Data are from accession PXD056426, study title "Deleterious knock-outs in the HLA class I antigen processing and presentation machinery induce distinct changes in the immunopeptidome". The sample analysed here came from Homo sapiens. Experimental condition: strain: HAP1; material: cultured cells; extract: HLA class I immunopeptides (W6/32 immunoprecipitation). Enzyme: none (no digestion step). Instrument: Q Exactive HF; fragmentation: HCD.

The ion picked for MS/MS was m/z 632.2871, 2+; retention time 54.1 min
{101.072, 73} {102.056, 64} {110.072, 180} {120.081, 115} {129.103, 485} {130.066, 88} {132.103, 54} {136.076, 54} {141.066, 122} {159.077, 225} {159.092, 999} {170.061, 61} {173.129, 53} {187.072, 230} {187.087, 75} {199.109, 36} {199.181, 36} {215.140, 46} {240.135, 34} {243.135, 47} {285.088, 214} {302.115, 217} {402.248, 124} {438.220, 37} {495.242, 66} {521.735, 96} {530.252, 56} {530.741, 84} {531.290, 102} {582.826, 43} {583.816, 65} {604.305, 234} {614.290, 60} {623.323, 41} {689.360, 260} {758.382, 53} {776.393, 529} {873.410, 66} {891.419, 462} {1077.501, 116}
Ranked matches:
1. GEWDSGTENRL [0.99]
Molecular formula: C52H78N16O21 | Error: +5.5 ppm | Cleavages seen: 7 of 10 | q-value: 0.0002 | Species: Homo sapiens | Neutral mass: 1262.560 Da
Peak labels:
159.09  imm. W
776.39  y_7
891.42  y_8
689.36  y_6
187.07  b_2
159.08  a_2
302.12  internal-WD
402.25  y_3
1077.50  y_9
531.29  y_4
530.74  y_9-NH3^2
873.41  y_8-H2O
102.06  imm. E
530.25  y_9-H2O^2
132.10  y_1
758.38  y_7-H2O